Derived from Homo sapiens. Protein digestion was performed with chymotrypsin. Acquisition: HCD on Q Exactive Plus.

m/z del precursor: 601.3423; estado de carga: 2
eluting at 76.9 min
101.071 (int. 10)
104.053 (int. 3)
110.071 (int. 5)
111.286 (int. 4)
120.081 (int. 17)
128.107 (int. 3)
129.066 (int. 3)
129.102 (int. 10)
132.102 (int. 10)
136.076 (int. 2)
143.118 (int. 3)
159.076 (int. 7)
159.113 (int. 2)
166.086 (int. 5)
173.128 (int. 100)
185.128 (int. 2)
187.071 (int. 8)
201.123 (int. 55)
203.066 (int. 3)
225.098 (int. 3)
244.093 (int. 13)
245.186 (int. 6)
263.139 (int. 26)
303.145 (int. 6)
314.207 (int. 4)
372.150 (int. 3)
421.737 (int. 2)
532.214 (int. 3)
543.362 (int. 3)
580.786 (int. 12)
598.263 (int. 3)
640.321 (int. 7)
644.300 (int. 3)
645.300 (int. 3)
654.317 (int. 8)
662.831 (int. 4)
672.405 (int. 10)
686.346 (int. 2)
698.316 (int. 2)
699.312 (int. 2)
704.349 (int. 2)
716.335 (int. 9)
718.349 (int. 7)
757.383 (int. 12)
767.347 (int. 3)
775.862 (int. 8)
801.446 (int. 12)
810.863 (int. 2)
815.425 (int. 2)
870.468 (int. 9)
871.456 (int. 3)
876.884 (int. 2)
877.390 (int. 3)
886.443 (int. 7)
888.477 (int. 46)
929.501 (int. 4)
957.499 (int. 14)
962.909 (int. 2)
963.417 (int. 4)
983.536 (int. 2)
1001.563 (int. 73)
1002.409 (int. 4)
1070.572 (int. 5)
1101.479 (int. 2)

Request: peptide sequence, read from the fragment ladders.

Converting the precursor at m/z 601.3423 (2+) to neutral mass gives 1200.670 Da.

Beginning at water plus a proton (19.018), read the y ions from the C-terminus:
y1 132.102: +113.084 = L/I
y2 245.186: +113.084 = L/I
y(n) 543.362: +298.176 = a gap, not read here
y(n) 672.405: +129.043 = E
y(n) 801.446: +129.041 = E
y(n) 888.477: +87.031 = S
y(n) 1001.563: +113.086 = L/I
Whole peptide (MH+) minus the last y ion: 200.11 = a gap that could be L/I + S, or T + V

In the b series, reading runs from the N-terminus and begins at a proton (1.007):
b2 201.123: +200.116 = a gap that could be L/I + S, or T + V
b3 314.207: +113.084 = L/I
b(n) 815.425: +501.218 = a gap, not read here
b(n) 957.499: +142.074 = a gap consistent with A + A
How far from the last b ion to MH+ minus water? 226.17 = a gap consistent with L/I + L/I

Joining the ladders at b 815.425 and y 543.362: 156.10 = R

From these steps alone: <200.116>LSEER<142.074>LL. Any L could be I.

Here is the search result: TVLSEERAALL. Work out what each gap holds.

200.116 = TV (calculated 200.116)
142.074 = AA (calculated 142.074)
Total: 1200.671 Da calculated, 1200.670 Da from the precursor.

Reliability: 0.99
Matched peaks:
173.128: a2
1001.563: y9
201.123: b2
888.477: y8
957.499: b9
801.446: y7
672.405: y6
132.102: y1
870.468: y8-H2O
245.186: y2
314.207: b3
929.501: a9
543.362: y5
871.456: y8-NH3
815.425: b7
185.128: internal-AL